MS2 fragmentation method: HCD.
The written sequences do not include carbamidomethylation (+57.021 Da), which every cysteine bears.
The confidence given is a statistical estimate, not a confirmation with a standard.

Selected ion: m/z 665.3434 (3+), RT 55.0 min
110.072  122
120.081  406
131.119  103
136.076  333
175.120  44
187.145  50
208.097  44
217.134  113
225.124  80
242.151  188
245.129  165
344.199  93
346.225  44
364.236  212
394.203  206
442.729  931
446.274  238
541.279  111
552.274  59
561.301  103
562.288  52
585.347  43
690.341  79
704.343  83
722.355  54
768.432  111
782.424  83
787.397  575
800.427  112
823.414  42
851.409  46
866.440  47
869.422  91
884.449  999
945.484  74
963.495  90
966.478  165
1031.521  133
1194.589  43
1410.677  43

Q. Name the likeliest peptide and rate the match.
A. LQPFVGGTYFPPEDGLTR
Match probability: 0.99

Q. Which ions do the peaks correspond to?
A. 120.08 [F immonium], 136.08 [Y immonium], 175.12 [y1], 217.13 [internal PF-28], 225.12 [b2-17], 242.15 [b2], 245.13 [internal PF], 344.20 [internal PFV], 394.20 [y7^2], 442.73 [y8^2], 446.27 [y4], 561.30 [y5], 585.35 [b5], 690.34 [y6], 782.42 [b8-18], 787.40 [y7], 800.43 [b8], 866.44 [y8-18], 884.45 [y8], 945.48 [b9-18], 963.50 [b9], 1031.52 [y9], 1194.59 [y10]

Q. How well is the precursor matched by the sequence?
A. Against the calculated m/z of 665.3388, the error is +6.9 ppm.

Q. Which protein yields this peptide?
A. Spermatogenesis-associated protein 20 (SPATA20, Q8TB22), residues 174 to 191.

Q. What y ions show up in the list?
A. y1, y4, y5, y6, y7, y8, y9 and y10.

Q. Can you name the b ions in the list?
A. b2, b5, b8 and b9.